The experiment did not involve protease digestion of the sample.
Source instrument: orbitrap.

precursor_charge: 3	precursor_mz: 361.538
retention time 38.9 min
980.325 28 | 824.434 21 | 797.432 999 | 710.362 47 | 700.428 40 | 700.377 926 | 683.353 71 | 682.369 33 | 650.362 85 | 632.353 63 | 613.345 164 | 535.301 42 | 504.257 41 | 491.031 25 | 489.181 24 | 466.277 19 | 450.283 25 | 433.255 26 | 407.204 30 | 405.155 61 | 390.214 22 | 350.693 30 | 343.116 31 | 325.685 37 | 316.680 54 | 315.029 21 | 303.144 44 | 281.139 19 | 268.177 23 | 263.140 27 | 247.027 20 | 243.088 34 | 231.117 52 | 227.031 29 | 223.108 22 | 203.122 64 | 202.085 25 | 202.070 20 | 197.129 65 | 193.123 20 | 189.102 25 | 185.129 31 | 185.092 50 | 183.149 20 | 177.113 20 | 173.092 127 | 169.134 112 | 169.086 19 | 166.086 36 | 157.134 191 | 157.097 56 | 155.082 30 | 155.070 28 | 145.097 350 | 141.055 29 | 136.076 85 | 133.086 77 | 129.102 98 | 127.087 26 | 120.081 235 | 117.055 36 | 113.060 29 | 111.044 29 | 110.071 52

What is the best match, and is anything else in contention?
  TALPSYRKF - 99%

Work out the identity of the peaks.
Imm-F 120.08; Imm-Y 136.08; a2 145.10; b2-H2O 155.08; internal PS-CO 157.10; internal AL-CO 157.13; y1 166.09; b2 173.09; internal PS 185.09; internal AL 185.13; y5++ 350.69; y6-H2O++ 390.21; internal SYR 407.20; y3-NH3 433.26; y3 450.28; internal PSYR 504.26; internal SYRK 535.30; y4 613.35; internal PSYRK 632.35; y5-H2O 682.37; y5-NH3 683.35; y5 700.38; y6 797.43

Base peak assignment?
Peak at m/z 797.432, assigned y6: the last 6 residues (PSYRKF), charge 1+.

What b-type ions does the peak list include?
b2.

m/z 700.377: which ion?
The peak at m/z 700.377 belongs to y5, i.e. the last 5 residues (SYRKF), charge 1+.

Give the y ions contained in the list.
y1, y3, y4, y5 and y6.